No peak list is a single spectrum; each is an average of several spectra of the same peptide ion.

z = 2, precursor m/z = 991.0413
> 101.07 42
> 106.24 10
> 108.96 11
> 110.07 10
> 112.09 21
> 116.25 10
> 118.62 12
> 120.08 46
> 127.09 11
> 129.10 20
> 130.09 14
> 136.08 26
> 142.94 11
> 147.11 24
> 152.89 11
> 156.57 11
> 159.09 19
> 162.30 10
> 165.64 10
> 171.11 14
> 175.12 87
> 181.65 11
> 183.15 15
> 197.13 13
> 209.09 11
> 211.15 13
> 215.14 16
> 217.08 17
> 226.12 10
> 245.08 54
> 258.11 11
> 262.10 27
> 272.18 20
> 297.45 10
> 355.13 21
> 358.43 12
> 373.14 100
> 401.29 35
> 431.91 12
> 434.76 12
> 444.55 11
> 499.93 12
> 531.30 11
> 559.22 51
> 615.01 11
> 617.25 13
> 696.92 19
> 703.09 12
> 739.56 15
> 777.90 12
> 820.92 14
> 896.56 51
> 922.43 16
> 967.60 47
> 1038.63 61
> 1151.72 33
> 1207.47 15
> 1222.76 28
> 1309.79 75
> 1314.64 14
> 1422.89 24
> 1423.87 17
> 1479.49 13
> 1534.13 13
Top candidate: DEQWISALAAPLLGDLLR
Conf.: confident, 99%
Lower-ranked matches: none in contention
Mods: none
Chemical formula: C90H145N23O27
Monoisotopic mass: 1980.0680 Da
Bonds covered: 11 of 17
Source protein: DNA-binding transcriptional activator MhpR (mhpR, P77569)
Residues: 85-102
Taxon: Escherichia coli
Order not shown by the fragments: D1-E2, P11-D15
Assignments: b3 at 373.14, y1 at 175.12, y13 at 1309.79, y10 at 1038.63, b2 at 245.08, y8 at 896.56, b4 at 559.22, y9 at 967.60, imm. Q at 101.07, y3 at 401.29, y11 at 1151.72, y12 at 1222.76, y14 at 1422.89, b3-H2O at 355.13, imm. R-NH3 at 112.09, imm. W at 159.09, y14+i at 1423.87, a2 at 217.08, int PL-CO at 183.15, int LG at 171.11, int PL at 211.15, int EQ at 258.11

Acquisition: Species of origin: Escherichia coli. Peptides were fragmented with HCD.